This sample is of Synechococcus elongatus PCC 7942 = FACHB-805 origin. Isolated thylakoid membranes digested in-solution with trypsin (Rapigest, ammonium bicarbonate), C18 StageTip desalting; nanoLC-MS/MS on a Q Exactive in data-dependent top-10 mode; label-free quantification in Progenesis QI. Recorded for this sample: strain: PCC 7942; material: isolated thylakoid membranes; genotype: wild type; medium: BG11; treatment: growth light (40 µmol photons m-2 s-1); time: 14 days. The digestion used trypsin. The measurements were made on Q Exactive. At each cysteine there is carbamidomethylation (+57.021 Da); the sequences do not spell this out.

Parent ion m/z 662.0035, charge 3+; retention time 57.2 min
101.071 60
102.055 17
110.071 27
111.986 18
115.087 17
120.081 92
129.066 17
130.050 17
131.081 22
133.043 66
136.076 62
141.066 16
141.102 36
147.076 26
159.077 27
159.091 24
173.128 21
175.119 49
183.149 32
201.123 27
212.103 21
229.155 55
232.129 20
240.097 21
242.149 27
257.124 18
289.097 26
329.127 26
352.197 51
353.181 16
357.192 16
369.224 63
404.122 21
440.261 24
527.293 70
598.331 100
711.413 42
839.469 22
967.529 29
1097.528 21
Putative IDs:
* SACQDLQTLQQLASAPPR (99%)
Mods: only the fixed ones
Formula: C82H138N26O29S
Cleavages seen: 9 of 17
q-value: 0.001
Precursor neutral mass: 1982.989 Da
Peak annotations:
| m/z | ion |
|---|---|
| 598.331 | y(6) |
| 527.293 | y(5) |
| 133.043 | C(cam) immonium |
| 369.224 | y(3) |
| 101.071 | Q immonium |
| 352.197 | y(3)-NH3 |
| 175.119 | y(1) |
| 711.413 | y(7) |
| 967.529 | y(9) |
| 159.077 | b(2) |
| 440.261 | y(4) |
| 839.469 | y(8) |
| 131.081 | a(2) |
| 404.122 | int CQD |
| 353.181 | int SAPP |
| 141.066 | b(2)-H2O |